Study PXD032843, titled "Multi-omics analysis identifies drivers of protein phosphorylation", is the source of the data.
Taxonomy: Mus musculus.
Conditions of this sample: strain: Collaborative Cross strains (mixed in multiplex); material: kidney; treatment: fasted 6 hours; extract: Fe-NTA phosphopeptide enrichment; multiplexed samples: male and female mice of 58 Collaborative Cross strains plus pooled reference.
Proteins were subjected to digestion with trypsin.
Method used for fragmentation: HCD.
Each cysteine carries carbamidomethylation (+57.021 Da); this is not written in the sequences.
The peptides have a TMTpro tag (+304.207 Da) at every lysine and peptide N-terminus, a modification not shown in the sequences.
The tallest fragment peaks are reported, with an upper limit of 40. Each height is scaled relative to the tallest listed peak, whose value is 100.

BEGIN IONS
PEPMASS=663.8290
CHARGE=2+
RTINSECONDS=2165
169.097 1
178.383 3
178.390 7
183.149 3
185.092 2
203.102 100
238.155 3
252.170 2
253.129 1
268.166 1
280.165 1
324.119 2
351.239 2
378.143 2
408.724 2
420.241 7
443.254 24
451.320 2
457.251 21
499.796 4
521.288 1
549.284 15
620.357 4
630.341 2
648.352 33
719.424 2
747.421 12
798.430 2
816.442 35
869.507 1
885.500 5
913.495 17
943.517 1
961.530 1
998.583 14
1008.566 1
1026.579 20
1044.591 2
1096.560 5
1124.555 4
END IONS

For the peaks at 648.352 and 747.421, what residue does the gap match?
Measured gap 99.069 versus residue mass 99.068: a match to valine (V).

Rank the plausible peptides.
  DEVVS(ph)PLPS	0.99

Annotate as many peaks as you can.
  203.102 y2
  816.442 b5-H3PO4
  648.352 b3
  1026.579 b7-H3PO4
  913.495 b6-H3PO4
  549.284 b2
  747.421 b4
  420.241 b1
  1096.560 a7
  620.357 a3
  1124.555 b7
  378.143 int S(ph)PL
  719.424 a4
  185.092 y2-H2O
  630.341 b3-H2O
  521.288 a2

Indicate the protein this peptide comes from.
7SK snRNA methylphosphate capping enzyme (Mepce, Q8K3A9), residues 303 to 311.